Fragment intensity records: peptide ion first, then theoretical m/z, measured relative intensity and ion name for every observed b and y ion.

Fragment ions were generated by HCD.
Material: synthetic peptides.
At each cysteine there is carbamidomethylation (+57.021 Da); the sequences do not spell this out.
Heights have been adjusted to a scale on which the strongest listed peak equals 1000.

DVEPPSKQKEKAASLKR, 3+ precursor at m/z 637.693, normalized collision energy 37
175.119/270 <y1>
215.103/300 <b2>
344.145/35 <b3>
387.253/39 <y7++>
503.330/57 <y4>
574.367/124 <y5>
643.899/64 <y11++>
645.404/205 <y6>
687.415/140 <y12++>
735.941/511 <y13++>
773.499/145 <y7>
784.468/1000 <y14++>
902.542/115 <y8>
1030.637/78 <y9>
1158.695/64 <y10>

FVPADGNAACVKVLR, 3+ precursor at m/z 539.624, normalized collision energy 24
175.119/11 <y1>
247.144/138 <b2>
288.203/6 <y2>
307.721/2 <y5++>
344.197/2 <b3>
387.271/8 <y3>
387.736/3 <y6++>
423.255/3 <y7++>
458.773/6 <y8++>
515.366/13 <y4>
515.795/6 <y9++>
530.261/260 <b5>
544.306/53 <y10++>
601.819/150 <y11++>
614.435/6 <y5>
637.338/103 <y12++>
665.335/3 <b13++>
685.864/1000 <y13++>
735.398/4 <y14++>
774.465/10 <y6>
916.540/6 <y8>
1087.604/3 <y10>
1202.631/3 <y11>

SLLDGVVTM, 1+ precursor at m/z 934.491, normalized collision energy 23
201.123/29 <b2>
251.106/32 <y2>
314.207/20 <b3>
350.174/34 <y3>
429.234/72 <b4>
449.243/22 <y4>
486.256/79 <b5>
506.264/53 <y5>
585.324/1000 <b6>
621.291/75 <y6>
684.393/942 <b7>
734.375/91 <y7>
785.440/410 <b8>

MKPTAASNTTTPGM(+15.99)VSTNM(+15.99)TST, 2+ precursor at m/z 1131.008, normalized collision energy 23
260.143/174 <b2>
455.181/73 <y4>
569.224/118 <y5>
600.317/85 <b6>
670.271/72 <y6>
687.349/50 <b7>
757.303/240 <y7>
801.392/125 <b8>
856.372/109 <y8>
902.440/133 <b9>
1003.488/237 <b10>
1104.535/1000 <b11>
1157.481/846 <y11>
1258.529/187 <y12>
1405.645/54 <b14>
1504.713/103 <b15>

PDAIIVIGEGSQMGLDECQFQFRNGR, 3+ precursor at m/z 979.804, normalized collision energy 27
175.119/34 <y1>
213.087/188 <b2>
284.124/574 <b3>
397.208/528 <b4>
510.292/336 <b5>
609.361/323 <b6>
671.309/70 <y10++>
722.445/54 <b7>
728.823/25 <y11++>
813.876/65 <y13++>
879.396/29 <y14++>
908.509/20 <b9>
943.425/53 <y15++>
986.941/77 <y16++>
1015.452/254 <y17++>
1079.973/206 <y18++>
1108.484/1000 <y19++>
1165.026/799 <y20++>
1212.569/21 <y9>
1214.560/730 <y21++>
1271.102/562 <y22++>
1327.644/94 <y23++>
1341.612/75 <y10>
1363.163/69 <y24++>
1420.676/91 <y25++>

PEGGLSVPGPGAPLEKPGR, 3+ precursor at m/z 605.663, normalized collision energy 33
175.119/80 <y1>
227.103/216 <b2>
284.124/82 <b3>
329.193/205 <y3>
341.146/135 <b4>
398.737/540 <y7++>
434.256/59 <y8++>
454.230/180 <b5>
457.288/145 <y4>
511.293/424 <y10++>
539.804/127 <y11++>
541.262/151 <b6>
586.331/178 <y5>
588.330/1000 <y12++>
637.864/80 <y13++>
640.330/166 <b7>
681.380/55 <y14++>
737.383/59 <b8>
794.404/91 <b9>
794.944/97 <y17++>
796.468/848 <y7>
859.465/52 <y18++>
867.505/56 <y8>
924.526/91 <y9>
948.479/55 <b11>
1019.516/55 <b12>
1021.579/94 <y10>
1078.600/82 <y11>
1175.653/203 <y12>

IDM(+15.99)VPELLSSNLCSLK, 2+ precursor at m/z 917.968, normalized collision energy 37
147.113/58 <y1>
229.118/279 <b2>
260.197/47 <y2>
347.229/90 <y3>
376.154/1000 <b3>
475.222/41 <b4>
507.260/201 <y4>
620.344/67 <y5>
734.387/104 <y6>
821.419/149 <y7>
908.451/272 <y8>
1021.535/164 <y9>
1134.619/122 <y10>
1263.661/37 <y11>
1360.714/521 <y12>

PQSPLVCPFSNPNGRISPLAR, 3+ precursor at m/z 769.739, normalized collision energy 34
175.119/313 <y1>
226.119/483 <b2>
313.151/343 <b3>
456.293/86 <y4>
523.287/45 <b5>
540.817/92 <y10++>
543.325/32 <y5>
641.355/78 <y12++>
714.889/46 <y13++>
763.415/660 <y14++>
843.431/749 <y15++>
892.965/421 <y16++>
949.507/154 <y17++>
998.033/1000 <y18++>
1041.549/771 <y19++>
1105.579/96 <y20++>

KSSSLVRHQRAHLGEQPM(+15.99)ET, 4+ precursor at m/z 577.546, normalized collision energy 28
120.066/99 <y1>
249.108/47 <y2>
493.196/84 <y4>
562.976/102 <b15+++>
605.663/1000 <b16+++>
638.013/120 <b17+++>
687.025/408 <b18+++>
730.039/86 <b19+++>
843.961/108 <b15++>
907.990/183 <b16++>

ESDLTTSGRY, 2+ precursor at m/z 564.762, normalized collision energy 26
182.081/20 <y1>
217.082/56 <b2>
332.109/225 <b3>
338.182/8 <y2>
342.669/17 <y6++>
395.204/131 <y3>
445.193/53 <b4>
456.725/7 <y8++>
482.236/357 <y4>
500.241/25 <y9++>
546.241/41 <b5>
583.283/799 <y5>
684.331/1000 <y6>
797.415/156 <y7>
912.442/217 <y8>
947.443/12 <b9>
999.474/32 <y9>

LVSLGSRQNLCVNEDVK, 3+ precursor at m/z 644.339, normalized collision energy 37
147.113/744 <y1>
213.160/759 <b2>
246.181/1000 <y2>
300.192/198 <b3>
361.208/256 <y3>
432.200/9 <y7++>
490.251/143 <y4>
604.294/281 <y5>
687.843/13 <y11++>
703.362/134 <y6>
731.359/57 <y12++>
759.870/291 <y13++>
816.412/161 <y14++>
843.417/12 <b15++>
859.928/669 <y15++>
863.393/150 <y7>
909.462/81 <y16++>
955.532/70 <b9>
976.477/36 <y8>
1090.520/34 <y9>
1218.578/16 <y10>
1518.733/14 <y13>

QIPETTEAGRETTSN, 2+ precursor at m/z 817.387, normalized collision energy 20
133.061/13 <y1>
220.093/33 <y2>
242.150/194 <b2>
321.140/31 <y3>
339.203/3 <b3>
422.188/15 <y4>
468.245/7 <b4>
551.231/12 <y5>
569.293/6 <b5>
583.768/3 <y11++>
657.320/9 <b12++>
670.341/8 <b6>
696.815/1000 <y13++>
707.332/8 <y6>
707.844/11 <b13++>
751.360/30 <b14++>
753.358/10 <y14++>
764.353/53 <y7>
799.383/26 <b7>
835.390/50 <y8>
870.420/13 <b8>
927.442/3 <b9>
964.433/36 <y9>
1065.481/39 <y10>
1083.543/7 <b10>
1166.528/28 <y11>
1212.585/5 <b11>
1295.571/10 <y12>
1313.633/14 <b12>
1392.624/341 <y13>
1414.681/7 <b13>